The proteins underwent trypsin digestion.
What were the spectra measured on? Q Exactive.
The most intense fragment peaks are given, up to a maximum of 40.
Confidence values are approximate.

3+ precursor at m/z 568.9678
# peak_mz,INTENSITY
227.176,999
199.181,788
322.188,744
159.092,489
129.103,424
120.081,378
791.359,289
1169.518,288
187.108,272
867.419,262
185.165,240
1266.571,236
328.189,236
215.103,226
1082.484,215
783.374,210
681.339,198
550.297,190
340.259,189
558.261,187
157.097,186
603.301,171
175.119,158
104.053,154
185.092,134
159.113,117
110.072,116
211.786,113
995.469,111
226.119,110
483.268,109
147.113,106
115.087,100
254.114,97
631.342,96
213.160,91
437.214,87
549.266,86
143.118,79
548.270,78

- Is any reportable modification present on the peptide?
  No, nothing to report.

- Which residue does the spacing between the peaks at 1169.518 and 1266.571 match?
  The two peaks differ by 97.053; this matches proline (P), residue mass 97.053.

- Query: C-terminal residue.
  Arginine (R)

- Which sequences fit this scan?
  1. LLIVPSSGFGMSGHFR - almost certain

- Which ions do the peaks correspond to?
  {"y1": 175.119, "y2": 322.188, "y5": 603.301, "y7": 791.359, "y10": 1082.484, "y11": 1169.518, "y12": 1266.571, "b2": 227.176, "b3": 340.259, "a2": 199.181, "PS-CO internal": 157.097, "PS internal": 185.092, "IV-CO internal": 185.165, "IV internal": 213.160, "imm(M)": 104.053, "imm(H)": 110.072, "imm(F)": 120.081}